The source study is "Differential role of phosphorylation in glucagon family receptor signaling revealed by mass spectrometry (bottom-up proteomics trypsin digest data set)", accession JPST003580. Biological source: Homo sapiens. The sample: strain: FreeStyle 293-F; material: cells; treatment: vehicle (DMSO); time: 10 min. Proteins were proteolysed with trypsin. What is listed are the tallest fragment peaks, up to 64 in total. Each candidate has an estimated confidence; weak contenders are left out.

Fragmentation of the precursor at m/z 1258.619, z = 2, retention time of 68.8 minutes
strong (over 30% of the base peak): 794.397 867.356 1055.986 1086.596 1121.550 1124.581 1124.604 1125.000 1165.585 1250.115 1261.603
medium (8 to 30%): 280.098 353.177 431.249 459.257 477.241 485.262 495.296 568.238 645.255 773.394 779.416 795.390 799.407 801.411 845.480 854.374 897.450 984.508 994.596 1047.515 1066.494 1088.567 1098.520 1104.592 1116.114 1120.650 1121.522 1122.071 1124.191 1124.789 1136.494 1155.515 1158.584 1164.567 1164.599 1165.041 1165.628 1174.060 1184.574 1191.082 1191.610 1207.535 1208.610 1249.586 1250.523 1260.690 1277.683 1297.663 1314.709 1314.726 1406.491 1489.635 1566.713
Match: SISHYHETLGEALQGVELEFSGL
Chance of being right: 40%
Close rivals: none of these, probability 60%
Peak identities:
ion	m/z
y7	794.40
b7	854.37
b19^2	1047.52
y21^2	1158.58
b21^2	1164.57
b22-NH3^2	1184.57
y11	1191.61
precursor-NH3^2	1250.12